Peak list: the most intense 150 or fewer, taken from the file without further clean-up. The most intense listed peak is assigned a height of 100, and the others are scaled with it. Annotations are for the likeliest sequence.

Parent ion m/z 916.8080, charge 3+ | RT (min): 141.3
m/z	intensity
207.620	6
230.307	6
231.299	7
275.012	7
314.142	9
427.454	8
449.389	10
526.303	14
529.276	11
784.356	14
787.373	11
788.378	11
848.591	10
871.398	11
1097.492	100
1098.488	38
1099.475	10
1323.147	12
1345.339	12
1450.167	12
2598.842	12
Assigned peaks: 314.142 b3 | 526.303 b5 | 529.276 int(PGFNI) | 784.356 y6 | 871.398 y7 | 1097.492 y9 | 1098.488 y9+i
Likeliest peptide: GQQVLIPGFNIEELLPESPGEYYR
Reliability: 0.60
Next best: nothing close
Measured neutral mass: 2747.402 Da

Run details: Biological source: Mus musculus. Sample conditions: strain: RENCA; tumor type: renal cancer; extract: membrane-enriched fraction. The peptides result from digestion with trypsin. Peptides were fragmented with HCD and the spectra were recorded on Q Exactive.